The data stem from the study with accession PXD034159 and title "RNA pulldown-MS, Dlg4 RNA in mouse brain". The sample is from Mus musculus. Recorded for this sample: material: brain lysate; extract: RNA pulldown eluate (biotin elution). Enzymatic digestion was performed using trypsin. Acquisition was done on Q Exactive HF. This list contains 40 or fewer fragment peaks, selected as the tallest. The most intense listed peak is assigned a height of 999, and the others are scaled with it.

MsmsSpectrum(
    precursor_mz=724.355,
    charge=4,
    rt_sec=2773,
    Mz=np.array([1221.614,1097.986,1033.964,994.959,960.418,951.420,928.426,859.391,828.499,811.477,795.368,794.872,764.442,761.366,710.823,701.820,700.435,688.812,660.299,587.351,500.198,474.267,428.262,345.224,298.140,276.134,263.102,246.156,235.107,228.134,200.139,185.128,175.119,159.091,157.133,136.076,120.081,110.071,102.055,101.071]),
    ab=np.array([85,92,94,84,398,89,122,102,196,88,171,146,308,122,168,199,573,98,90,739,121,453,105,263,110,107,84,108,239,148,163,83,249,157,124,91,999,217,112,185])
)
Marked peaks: y1 +R at 175.119; y2 +A at 246.156; y3 +V at 345.224; y4 +E at 474.267; y5 +L at 587.351; y6 +L at 700.435; y7 +Q at 828.499; b11 2+ at 660.299; b12 2+ +T at 710.823; b14 2+ +PA at 794.872; b15 2+ +E at 859.391; b17 2+ +SD at 960.418; b18 2+ +F at 1033.964; b19 2+ +Q at 1097.986; y7-NH3 at 811.477; b12-H2O 2+ at 701.820; b17-H2O 2+ at 951.420; int. DF-CO at 235.107; int. DF at 263.102; int. FQ at 276.134; int. PAE at 298.140; int. PAESD at 500.198; Q immonium at 101.071; E immonium at 102.055; H immonium at 110.071; F immonium at 120.081; b14 2+ isotope at 795.368
Possible sequences:
1. IM[Oxidation]EFHHSHVGQTPAESDFQLLEVAR, probability 99%
Chemical formula: C127H192N36O40S
Share of listed intensity explained: 79%
Backbone bonds with an ion: 12 of 24
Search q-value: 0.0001
Source protein: FERM, ARHGEF and pleckstrin domain-containing protein 1 (Farp1, F8VPU2)
Position in protein: 196-220
Protein's organism: Mus musculus
Measured neutral mass: 2893.391 Da
Stretches of unproven order: I1-Q11, P13-A14, S16-D17